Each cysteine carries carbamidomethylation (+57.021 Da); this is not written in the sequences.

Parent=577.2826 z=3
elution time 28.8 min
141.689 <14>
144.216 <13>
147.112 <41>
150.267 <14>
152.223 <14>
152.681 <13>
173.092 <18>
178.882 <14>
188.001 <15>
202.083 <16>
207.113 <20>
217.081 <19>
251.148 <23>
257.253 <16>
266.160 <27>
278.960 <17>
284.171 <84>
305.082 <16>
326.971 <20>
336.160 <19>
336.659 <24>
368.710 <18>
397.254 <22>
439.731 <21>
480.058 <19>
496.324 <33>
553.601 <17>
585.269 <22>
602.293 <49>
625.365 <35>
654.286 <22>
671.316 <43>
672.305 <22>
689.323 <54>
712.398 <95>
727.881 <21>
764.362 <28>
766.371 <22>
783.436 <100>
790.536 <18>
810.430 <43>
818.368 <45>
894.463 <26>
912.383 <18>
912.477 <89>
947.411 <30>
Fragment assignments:
  147.112 y1
  284.171 y2
  397.254 y3
  496.324 y4
  625.365 y5
  712.398 y6
  783.436 y7
  912.477 y8
  602.293 b5
  689.323 b6
  818.368 b7
  947.411 b8
  266.160 y2-H2O
  894.463 y8-H2O
  585.269 b5-NH3
  671.316 b6-H2O
  336.160 b6-H2O(2+)
  202.083 NS internal
  217.081 SE internal
  251.148 IH internal
Interpretation: [+26.0157]-KEGFNSEEASEVIHK (fairly high)
Monoisotopic mass: 1728.8319 Da; Mass error: -3.4 ppm; Explained intensity: 64%; Protein's organism: Flavobacterium johnsoniae; Order taken from the database: K1-N5

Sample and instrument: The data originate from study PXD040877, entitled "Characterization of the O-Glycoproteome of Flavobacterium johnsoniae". Organism(s): Flavobacterium johnsoniae UW101. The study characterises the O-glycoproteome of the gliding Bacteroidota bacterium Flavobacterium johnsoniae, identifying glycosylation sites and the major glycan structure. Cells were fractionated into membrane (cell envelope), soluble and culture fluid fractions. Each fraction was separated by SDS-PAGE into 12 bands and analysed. Sample details: strain: UW101; extract: SDS-PAGE gel bands, trypsin digest. Digestion protease: trypsin. The instrument was Orbitrap Fusion Lumos.